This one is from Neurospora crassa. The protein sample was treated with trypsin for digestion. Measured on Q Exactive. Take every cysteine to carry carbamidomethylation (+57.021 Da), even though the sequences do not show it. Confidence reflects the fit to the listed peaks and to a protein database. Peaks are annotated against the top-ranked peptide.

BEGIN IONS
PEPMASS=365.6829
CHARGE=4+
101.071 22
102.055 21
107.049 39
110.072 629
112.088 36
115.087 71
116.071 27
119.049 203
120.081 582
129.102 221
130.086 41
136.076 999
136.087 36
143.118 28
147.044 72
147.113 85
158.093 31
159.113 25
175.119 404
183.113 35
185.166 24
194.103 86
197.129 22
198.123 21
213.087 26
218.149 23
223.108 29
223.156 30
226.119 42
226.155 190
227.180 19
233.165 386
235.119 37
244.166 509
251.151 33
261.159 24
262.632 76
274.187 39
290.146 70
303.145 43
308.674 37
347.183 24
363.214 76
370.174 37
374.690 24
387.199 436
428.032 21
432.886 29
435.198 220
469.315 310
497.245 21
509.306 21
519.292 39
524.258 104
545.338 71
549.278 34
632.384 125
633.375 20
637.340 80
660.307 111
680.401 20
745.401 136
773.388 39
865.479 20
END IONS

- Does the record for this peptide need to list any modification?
  No, none to report.

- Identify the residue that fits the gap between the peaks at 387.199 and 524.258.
  The gap amounts to 137.059; the matching residue is histidine (H) at residue mass 137.059.

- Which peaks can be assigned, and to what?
  175.119  y1
290.146  y2
387.199  y3
194.103  y3^2
524.258  y4
262.632  y4^2
637.340  y5
432.886  y10^3
158.093  y1-NH3
370.174  y3-NH3
374.690  y6-NH3^2
198.123  PQ-CO internal
213.087  DP internal
223.156  LH-CO internal
226.119  PQ internal
235.119  HP internal
251.151  LH internal
435.198  YRD internal
497.245  RDPQ internal
101.071  immonium Q
110.072  immonium H
112.088  immonium R-NH3
136.076  immonium Y

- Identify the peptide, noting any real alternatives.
  YYRDPQLHPDR, almost certain, 99%